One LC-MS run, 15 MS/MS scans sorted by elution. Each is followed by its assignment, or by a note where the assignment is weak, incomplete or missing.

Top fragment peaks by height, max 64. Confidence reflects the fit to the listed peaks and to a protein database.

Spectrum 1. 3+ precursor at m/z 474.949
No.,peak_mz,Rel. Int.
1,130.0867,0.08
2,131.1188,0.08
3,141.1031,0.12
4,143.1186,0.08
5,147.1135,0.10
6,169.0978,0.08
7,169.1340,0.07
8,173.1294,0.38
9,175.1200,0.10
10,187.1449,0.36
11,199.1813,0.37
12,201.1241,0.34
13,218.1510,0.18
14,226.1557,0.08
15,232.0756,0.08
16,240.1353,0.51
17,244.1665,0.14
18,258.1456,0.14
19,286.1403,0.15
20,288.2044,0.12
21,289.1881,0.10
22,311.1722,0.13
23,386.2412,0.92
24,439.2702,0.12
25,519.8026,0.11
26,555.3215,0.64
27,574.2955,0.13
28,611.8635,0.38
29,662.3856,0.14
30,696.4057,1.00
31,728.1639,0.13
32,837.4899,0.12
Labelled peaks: y1-NH3 at 130.09, int PA-CO at 141.10, y1 at 147.11, int PA at 169.10, a2 at 173.13, b2 at 201.12, y2 at 218.15, int KP at 226.16, int PAA at 240.14, int EK at 258.15, int K[Formyl]E at 286.14, y3 at 289.19, int PAAA at 311.17, y4 at 386.24, y11++ at 555.32, y12++ at 611.86, y13++ at 662.39, y8 at 696.41
Suggested sequence: VTIK[Formyl]EKPAAAPAAK (likely, 75%) / VTIKEK[Formyl]PAAAPAAK (long shot, 15%)
Too few site-determining ions to place the modification firmly.

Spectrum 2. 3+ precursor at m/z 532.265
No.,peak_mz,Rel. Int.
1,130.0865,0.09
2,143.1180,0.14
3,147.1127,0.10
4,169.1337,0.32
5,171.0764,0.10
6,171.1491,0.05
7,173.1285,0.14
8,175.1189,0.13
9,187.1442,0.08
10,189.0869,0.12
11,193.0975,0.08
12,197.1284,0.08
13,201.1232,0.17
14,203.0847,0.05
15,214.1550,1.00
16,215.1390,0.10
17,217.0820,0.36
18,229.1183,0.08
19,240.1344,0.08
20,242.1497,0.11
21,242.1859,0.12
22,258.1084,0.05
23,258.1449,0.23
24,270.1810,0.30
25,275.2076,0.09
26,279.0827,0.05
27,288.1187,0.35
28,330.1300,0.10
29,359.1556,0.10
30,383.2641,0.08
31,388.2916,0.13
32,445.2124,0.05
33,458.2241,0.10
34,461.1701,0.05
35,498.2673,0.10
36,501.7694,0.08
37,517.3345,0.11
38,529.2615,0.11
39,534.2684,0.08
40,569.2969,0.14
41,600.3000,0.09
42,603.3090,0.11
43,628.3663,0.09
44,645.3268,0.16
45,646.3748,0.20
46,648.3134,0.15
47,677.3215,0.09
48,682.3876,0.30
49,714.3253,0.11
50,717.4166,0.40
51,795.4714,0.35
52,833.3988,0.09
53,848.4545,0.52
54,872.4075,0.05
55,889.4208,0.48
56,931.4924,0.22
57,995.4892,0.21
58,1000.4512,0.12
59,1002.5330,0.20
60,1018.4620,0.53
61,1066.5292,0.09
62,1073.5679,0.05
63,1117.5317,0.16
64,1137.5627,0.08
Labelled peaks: y1-NH3 at 130.09, y1 at 147.11, a2 at 214.16, b2 at 242.15, int DAA at 258.11, y2 at 275.21, int TDA at 288.12, int AEE at 330.13, int TDAA at 359.16, y3 at 388.29, b4 at 458.22, int MAEE at 461.17, y4 at 517.33, b5 at 529.26, b6 at 600.30, y5-H2O at 628.37, y12-CH4SO++ at 645.33, y5 at 646.37, y12++ at 677.32, y6 at 717.42, y7 at 848.45, y8-CH4SO at 931.49, y8 at 995.49, y9-CH4SO at 1002.53, y9 at 1066.53, y10-CH4SO at 1073.57, y10 at 1137.56
Suggested sequence: [Carbamidomethyl]-AITDAAM[Oxidation]MAEELKK (likely, 70%)

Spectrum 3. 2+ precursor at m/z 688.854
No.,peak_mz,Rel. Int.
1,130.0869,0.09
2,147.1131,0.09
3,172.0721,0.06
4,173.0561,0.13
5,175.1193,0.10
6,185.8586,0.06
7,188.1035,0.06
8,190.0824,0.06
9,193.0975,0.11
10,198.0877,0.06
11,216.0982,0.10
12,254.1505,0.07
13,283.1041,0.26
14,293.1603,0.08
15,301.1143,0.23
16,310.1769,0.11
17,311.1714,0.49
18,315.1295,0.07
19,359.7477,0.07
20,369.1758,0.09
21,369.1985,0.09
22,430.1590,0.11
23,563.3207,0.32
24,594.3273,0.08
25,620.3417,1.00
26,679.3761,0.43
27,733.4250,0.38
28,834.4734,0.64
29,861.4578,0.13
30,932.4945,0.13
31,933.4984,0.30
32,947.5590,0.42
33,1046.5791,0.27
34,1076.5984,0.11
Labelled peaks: y1-NH3 at 130.09, y1 at 147.11, b2 at 173.06, int PK[Formyl] at 254.15, b3-H2O at 283.10, b3 at 301.11, y2 at 310.18, int GPK[Formyl] at 311.17, int GQE at 315.13, b4 at 430.16, y4 at 563.32, y5 at 620.34, y6 at 733.43, y7 at 834.47, y8 at 947.56, y9 at 1076.60
Suggested sequence: DGQELTLGPK[Formyl]YK (very likely, 90%)

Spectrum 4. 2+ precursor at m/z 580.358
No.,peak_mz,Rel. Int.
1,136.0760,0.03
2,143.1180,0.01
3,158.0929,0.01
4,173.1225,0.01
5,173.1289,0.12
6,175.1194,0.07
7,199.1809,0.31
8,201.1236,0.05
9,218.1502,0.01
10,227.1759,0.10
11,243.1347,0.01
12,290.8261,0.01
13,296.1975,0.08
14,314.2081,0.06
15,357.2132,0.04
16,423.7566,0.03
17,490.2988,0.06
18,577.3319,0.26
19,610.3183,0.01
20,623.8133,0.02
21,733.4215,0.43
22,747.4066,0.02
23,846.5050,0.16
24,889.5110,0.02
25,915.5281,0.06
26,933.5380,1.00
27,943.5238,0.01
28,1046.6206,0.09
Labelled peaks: y1-NH3 at 158.09, int LS-CO at 173.13, y1 at 175.12, a2 at 199.18, int LS at 201.12, b2 at 227.18, b3-H2O at 296.20, b3 at 314.21, int SIK[Formyl] at 357.21, y7++ at 423.76, y4 at 490.30, y5 at 577.33, y6 at 733.42, y7 at 846.51, y8-H2O at 915.53, y8 at 933.54, y9 at 1046.62
Suggested sequence: ILSIK[Formyl]STTLR (very likely, 90%)

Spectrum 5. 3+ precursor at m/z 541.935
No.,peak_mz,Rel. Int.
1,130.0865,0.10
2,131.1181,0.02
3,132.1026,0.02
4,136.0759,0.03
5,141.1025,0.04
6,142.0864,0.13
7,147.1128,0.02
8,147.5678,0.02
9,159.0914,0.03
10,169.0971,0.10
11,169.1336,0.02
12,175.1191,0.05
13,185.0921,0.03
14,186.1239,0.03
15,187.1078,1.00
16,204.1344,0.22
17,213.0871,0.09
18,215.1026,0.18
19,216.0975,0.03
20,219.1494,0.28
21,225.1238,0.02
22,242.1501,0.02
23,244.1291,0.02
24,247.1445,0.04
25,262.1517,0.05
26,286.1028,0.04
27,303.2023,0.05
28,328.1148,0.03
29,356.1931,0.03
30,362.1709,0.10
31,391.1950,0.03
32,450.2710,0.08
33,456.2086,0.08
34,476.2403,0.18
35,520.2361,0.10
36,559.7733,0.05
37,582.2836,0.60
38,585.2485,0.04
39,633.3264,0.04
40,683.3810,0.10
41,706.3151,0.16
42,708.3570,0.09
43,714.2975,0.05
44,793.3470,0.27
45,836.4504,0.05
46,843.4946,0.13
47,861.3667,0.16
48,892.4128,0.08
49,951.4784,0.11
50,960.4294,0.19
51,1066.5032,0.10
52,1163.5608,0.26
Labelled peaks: -
Suggested sequence: no peptide assigned

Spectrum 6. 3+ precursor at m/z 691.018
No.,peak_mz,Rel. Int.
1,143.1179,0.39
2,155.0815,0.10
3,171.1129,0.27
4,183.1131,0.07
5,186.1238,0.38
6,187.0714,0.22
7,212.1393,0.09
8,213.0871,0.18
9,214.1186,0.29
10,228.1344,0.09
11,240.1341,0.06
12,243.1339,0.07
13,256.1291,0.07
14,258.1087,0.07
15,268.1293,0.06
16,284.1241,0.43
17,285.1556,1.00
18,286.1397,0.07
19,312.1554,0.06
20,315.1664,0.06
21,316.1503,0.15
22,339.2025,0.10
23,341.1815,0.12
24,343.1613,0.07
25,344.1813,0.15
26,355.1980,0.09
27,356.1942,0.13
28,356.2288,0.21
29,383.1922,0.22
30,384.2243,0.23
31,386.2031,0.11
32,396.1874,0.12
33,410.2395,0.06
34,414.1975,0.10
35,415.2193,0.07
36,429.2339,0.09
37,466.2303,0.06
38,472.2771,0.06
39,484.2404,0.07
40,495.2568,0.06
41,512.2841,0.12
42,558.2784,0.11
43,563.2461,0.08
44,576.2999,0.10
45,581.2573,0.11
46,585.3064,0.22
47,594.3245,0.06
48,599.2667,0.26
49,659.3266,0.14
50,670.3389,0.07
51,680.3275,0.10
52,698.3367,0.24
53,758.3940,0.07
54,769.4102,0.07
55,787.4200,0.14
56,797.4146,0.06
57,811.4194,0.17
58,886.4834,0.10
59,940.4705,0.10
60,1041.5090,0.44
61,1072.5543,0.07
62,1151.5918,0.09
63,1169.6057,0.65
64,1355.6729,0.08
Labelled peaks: -
Suggested sequence: none found

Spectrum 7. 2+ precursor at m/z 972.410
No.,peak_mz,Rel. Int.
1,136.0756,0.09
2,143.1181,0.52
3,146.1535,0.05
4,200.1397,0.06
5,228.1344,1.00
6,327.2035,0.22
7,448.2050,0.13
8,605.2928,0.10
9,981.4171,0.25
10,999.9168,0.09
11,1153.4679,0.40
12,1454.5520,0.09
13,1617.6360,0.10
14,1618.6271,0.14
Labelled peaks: immonium Y at 136.08, a1 at 143.12, a2 at 200.14, b2 at 228.13, b3 at 327.20, y4 at 448.21, b5 at 605.29, y9 at 981.42, y11 at 1153.47, y14 at 1454.55, y15 at 1617.64, y15 isotope at 1618.63
Suggested sequence: [Carbamidomethyl]-LGVYDADGDGDFDVDDAK (long shot, 35%)

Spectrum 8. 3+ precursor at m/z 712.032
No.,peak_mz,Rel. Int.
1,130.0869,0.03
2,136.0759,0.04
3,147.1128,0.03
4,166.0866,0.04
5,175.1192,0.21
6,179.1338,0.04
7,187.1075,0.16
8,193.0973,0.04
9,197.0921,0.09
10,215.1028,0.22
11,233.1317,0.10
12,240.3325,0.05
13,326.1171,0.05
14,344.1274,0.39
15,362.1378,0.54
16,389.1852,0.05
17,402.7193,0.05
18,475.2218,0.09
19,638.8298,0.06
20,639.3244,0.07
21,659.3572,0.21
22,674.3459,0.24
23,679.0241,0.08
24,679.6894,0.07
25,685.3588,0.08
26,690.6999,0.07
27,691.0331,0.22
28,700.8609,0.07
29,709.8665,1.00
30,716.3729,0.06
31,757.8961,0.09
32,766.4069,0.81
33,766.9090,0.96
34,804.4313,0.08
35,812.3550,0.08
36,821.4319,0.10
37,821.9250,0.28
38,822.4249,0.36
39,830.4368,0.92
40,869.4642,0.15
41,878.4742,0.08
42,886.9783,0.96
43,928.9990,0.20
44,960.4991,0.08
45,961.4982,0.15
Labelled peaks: y1 at 175.12, a2 at 187.11, b2-H2O at 197.09, b2 at 215.10, b3-H2O at 344.13, b3 at 362.14, int M[Oxidation]LQ at 389.19, y6++ at 402.72, b4 at 475.22, y10++ at 638.83, y11++ at 674.35, prec-CH4SO+++ at 690.70, y12-H2O++ at 700.86, y12++ at 709.87, y13-NH3++ at 757.90, y13++ at 766.41, y13++ isotope at 766.91, y6 at 804.43, y14-H2O++ at 821.43, y14-NH3++ at 821.93, y14-NH3++ isotope at 822.42, y14++ at 830.44, y15++ at 886.98, y16++ at 960.50
Suggested sequence: [Formyl]-SVM[Oxidation]LQIAATELEKEESRR (likely, 80%) / S[Formyl]VM[Oxidation]LQIAATELEKEESRR (long shot, 10%)
Too few site-determining ions to place the modification firmly.

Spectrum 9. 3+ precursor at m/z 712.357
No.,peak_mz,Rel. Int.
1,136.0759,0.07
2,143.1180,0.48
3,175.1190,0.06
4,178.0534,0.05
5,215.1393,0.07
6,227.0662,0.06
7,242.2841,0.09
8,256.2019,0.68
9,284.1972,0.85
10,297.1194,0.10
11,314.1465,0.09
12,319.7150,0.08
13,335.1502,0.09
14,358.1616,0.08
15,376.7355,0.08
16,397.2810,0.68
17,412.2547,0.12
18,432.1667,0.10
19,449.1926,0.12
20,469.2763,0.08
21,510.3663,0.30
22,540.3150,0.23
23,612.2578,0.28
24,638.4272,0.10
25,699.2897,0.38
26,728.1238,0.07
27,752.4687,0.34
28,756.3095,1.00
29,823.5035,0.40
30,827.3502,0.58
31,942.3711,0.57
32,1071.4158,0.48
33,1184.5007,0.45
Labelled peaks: immonium Y at 136.08, a1 at 143.12, y1 at 175.12, a2 at 256.20, b2 at 284.20, int QNA at 314.15, y2 at 335.15, int LED at 358.16, b3 at 397.28, y3-NH3 at 432.17, y3 at 449.19, int IIQN at 469.28, b4 at 510.37, y4 at 612.26, b5 at 638.43, y5 at 699.29, b6 at 752.47, y6 at 756.31, b7 at 823.50, y7 at 827.35, y8 at 942.37, y9 at 1071.42, y10 at 1184.50
Suggested sequence: [Carbamidomethyl]-ILIIQNAQLEDAGSYNC[Carbamidomethyl]R (likely, 70%)

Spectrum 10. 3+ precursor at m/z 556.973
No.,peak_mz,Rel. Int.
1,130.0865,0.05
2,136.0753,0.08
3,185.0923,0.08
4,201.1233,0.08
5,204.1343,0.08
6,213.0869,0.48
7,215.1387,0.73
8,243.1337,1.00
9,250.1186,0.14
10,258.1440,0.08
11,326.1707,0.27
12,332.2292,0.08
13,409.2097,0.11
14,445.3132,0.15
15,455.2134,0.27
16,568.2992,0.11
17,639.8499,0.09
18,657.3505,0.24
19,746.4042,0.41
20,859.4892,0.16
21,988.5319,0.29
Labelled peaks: y1-NH3 at 130.09, int PD-CO at 185.09, int PD at 213.09, a2 at 215.14, b2 at 243.13, int IPD at 326.17, y2 at 332.23, y3 at 445.31, int EIPD at 455.21, b5 at 568.30, y11++ at 657.35, y6 at 746.40, y7 at 859.49, y8 at 988.53
Suggested sequence: LEIPDLELADDLK[Carbamidomethyl]K (toss-up, 45%) / LEIPDLELADDLKK[Carbamidomethyl] (long shot, 25%)
Too few site-determining ions to place the modification firmly.

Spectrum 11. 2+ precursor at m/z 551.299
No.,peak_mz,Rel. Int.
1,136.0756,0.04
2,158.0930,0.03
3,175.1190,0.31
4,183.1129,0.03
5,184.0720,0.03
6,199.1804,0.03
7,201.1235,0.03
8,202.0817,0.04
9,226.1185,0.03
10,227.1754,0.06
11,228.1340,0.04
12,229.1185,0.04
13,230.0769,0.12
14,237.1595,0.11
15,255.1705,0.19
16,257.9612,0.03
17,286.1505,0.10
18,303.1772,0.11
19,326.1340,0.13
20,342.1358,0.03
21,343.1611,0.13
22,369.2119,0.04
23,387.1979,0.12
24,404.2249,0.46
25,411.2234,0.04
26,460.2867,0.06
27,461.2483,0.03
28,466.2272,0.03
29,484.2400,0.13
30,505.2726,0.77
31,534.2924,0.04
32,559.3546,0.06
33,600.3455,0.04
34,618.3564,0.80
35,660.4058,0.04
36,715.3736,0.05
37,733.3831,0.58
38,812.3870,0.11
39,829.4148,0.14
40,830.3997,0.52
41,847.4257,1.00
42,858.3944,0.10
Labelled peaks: y1-NH3 at 158.09, y1 at 175.12, int DL-CO at 201.12, int ND-CO at 202.08, a2 at 227.18, int IN at 228.13, int DL at 229.12, int ND at 230.08, b2-H2O at 237.16, b2 at 255.17, y2-NH3 at 286.15, y2 at 303.18, int IND at 343.16, b3 at 369.21, y3-NH3 at 387.20, y3 at 404.22, b4-H2O at 466.23, b4 at 484.24, y4 at 505.27, y5-H2O at 600.35, y5 at 618.36, y6-H2O at 715.37, y6 at 733.38, y7-H2O at 829.41, y7-NH3 at 830.40, y7 at 847.43
Suggested sequence: [Formyl]-LINDLTTQR (very likely, 90%)

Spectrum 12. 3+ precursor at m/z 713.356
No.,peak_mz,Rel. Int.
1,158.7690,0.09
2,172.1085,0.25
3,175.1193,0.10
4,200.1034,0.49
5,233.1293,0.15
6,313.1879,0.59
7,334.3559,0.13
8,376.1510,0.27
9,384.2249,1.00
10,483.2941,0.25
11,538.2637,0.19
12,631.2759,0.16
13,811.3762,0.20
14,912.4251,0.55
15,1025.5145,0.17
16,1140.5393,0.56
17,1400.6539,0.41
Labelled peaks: a2 at 172.11, y1 at 175.12, b2 at 200.10, b3 at 313.19, int PYD at 376.15, b4 at 384.22, b5 at 483.29, y4 at 538.26, int PSAPYD at 631.28, y6 at 811.38, y7 at 912.43, y8 at 1025.51, y9 at 1140.54, y11 at 1400.65
Suggested sequence: [Carbamidomethyl]-AAIAVPSAPYDITC[Carbamidomethyl]LESFR (likely, 75%)

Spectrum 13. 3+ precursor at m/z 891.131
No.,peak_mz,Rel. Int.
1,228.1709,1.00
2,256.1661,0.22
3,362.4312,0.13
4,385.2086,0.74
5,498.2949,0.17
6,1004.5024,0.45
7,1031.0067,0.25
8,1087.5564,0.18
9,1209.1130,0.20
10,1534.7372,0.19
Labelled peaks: a2 at 228.17, b2 at 256.17, b3 at 385.21, b4 at 498.29, y8 at 1004.50, y18++ at 1031.01, y19++ at 1087.56, y13 at 1534.74
Suggested sequence: [Carbamidomethyl]-VVELLADIVQNSSLEDSQIEKER (toss-up, 40%)

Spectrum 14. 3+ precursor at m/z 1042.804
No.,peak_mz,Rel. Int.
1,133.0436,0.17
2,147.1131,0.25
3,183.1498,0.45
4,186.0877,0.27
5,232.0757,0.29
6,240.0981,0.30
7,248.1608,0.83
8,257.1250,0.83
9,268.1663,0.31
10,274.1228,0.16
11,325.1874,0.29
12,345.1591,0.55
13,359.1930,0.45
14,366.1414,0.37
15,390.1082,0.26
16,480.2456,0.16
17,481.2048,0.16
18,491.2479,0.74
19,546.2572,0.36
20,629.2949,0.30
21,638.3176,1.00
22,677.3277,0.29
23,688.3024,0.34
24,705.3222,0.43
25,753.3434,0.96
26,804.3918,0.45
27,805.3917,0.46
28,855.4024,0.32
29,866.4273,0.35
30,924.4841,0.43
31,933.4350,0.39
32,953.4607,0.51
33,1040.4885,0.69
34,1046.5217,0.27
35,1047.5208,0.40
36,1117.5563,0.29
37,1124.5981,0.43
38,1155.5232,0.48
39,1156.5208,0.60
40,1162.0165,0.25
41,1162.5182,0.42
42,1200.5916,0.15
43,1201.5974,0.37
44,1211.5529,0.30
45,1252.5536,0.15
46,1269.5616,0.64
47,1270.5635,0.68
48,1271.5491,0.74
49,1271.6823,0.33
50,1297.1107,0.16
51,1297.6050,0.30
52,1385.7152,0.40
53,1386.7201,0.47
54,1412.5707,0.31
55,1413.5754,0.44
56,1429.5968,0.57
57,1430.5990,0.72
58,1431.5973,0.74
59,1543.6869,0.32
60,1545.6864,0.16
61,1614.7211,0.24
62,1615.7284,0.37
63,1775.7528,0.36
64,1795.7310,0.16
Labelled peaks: -
Suggested sequence: none found

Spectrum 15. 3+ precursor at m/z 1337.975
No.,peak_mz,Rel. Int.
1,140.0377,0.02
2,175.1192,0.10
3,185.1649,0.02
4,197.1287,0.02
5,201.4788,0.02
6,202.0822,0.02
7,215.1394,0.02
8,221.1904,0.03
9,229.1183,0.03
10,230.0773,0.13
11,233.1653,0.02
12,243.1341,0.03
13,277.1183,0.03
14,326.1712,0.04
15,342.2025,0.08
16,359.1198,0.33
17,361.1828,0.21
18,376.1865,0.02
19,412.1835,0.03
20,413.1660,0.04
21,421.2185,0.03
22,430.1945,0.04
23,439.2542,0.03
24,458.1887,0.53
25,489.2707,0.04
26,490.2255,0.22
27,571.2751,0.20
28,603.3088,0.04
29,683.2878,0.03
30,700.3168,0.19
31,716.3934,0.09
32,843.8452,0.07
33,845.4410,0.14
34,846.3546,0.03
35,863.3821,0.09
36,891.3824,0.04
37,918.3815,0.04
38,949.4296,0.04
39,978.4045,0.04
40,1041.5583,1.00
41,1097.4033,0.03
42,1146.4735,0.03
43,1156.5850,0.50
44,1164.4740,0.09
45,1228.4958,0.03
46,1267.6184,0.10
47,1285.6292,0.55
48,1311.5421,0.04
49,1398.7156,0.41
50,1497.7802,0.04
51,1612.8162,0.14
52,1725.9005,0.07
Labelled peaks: y1 at 175.12, int PV at 197.13, a2 at 202.08, int TL at 215.14, int EV at 229.12, b2 at 230.08, int IE at 243.13, int EF at 277.12, int PVE at 326.17, int EVI at 342.20, b3 at 359.12, y3 at 361.18, int VEF at 376.19, a4 at 430.19, int PVEL at 439.25, b4 at 458.19, int LVEF at 489.27, y4 at 490.23, b5 at 571.28, y5 at 603.31, b6 at 700.32, y6 at 716.39, y7 at 845.44, b7 at 863.38, b8 at 978.40, y9 at 1041.56, b10-H2O at 1146.47, y10 at 1156.59, b10 at 1164.47, y11-H2O at 1267.62, y11 at 1285.63, b11 at 1311.54, y12 at 1398.72, y13 at 1497.78, y14 at 1612.82, y15 at 1725.90
Suggested sequence: [Carbamidomethyl]-GDEVIEYDGEFSADTLVEFLLDVLEDPVELIEGER (likely, 70%)

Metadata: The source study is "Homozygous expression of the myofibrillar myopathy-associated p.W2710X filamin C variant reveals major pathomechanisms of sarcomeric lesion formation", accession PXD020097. This sample is of Mus musculus origin. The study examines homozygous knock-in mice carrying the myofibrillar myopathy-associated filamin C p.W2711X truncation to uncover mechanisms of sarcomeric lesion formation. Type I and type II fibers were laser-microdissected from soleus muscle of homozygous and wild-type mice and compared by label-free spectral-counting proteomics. Sample conditions: material: soleus muscle fiber sarcoplasm, laser-microdissected; extract: tryptic digest. Enzyme: trypsin. Note that the instrument was Q Exactive.